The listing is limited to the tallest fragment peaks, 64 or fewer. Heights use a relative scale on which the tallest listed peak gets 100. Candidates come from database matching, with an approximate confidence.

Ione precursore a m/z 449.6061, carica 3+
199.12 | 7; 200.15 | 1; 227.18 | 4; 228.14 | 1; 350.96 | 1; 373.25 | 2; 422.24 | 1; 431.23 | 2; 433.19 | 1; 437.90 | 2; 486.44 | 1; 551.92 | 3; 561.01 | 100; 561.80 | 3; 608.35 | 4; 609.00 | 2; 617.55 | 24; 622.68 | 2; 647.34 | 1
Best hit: LLSRFDEIILK (prob. 90%)
Precursor mass error: -0.3 ppm | Intensity explained: 87% | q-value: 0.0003 | Order not fixed by the main ion series: S3-K11
Matched peaks:
m/z 561.01: y9²⁺
m/z 227.18: b2
m/z 551.92: y9-H2O²⁺
m/z 608.35: y10-H2O²⁺
m/z 199.12: a2
m/z 617.55: y10²⁺ or b5

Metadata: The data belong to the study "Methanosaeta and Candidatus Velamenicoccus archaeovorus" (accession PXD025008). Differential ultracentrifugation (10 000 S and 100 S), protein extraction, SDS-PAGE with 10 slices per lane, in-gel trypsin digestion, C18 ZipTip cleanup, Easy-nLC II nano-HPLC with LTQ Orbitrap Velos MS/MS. Experimental condition: run type: fraction series; organism: Methanosaeta and Candidatus Velamenicoccus archaeovorus (enrichment culture); material: cells; medium: methanogenic medium with limonene as carbon source; fraction: gel slice 10. Digested with trypsin. Spectra were acquired by CID fragmentation; the instrument was LTQ Orbitrap Velos. The fragment scans are low resolution (about ±0.5 m/z).